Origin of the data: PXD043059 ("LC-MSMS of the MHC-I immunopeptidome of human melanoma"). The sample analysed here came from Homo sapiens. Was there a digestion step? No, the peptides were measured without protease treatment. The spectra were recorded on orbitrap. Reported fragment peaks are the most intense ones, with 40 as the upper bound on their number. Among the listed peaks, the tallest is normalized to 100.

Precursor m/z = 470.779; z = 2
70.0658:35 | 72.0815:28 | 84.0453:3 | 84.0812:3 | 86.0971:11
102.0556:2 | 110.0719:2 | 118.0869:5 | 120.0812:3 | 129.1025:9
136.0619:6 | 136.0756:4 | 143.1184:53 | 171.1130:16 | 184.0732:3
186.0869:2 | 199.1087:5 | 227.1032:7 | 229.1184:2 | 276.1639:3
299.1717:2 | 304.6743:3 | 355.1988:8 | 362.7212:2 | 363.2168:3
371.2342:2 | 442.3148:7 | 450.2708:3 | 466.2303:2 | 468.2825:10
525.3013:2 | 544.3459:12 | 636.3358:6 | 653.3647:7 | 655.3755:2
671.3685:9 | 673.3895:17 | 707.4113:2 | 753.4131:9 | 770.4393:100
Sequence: AVPEKIGQV
Match confidence: near certain, 99%
Lower-ranked matches: nothing close
Modified residues: none
Formula: C42H73N11O13
Calculated mass: 939.5389 Da
Matched intensity: 84%
Backbone bonds with an ion: 5 of 8
Protein match: Leucyl-cystinyl aminopeptidase (LNPEP, Q9UIQ6)
Species: Homo sapiens
Observed mass: 939.543 Da
Order not fixed by the main ion series: A1-V2, I6-Q8
Assigned peaks:
  770.44 y7
  143.12 a2
  70.07 imm(P)
  72.08 imm(V)
  673.39 y6
  171.11 b2
  544.35 y5
  86.10 imm(L/I)
  468.28 int PEKI
  753.41 y7-NH3
  355.20 int PEK
  227.10 int PE
  653.36 int PEKIGQ
  118.09 y1
  199.11 int PE-CO
  84.05 imm(E-H2O)
  84.08 imm(K-NH3)
  525.30 b5
  229.12 y2-NH3
  102.06 imm(E)
  655.38 y6-H2O
  186.09 int GQ
  299.17 int IGQ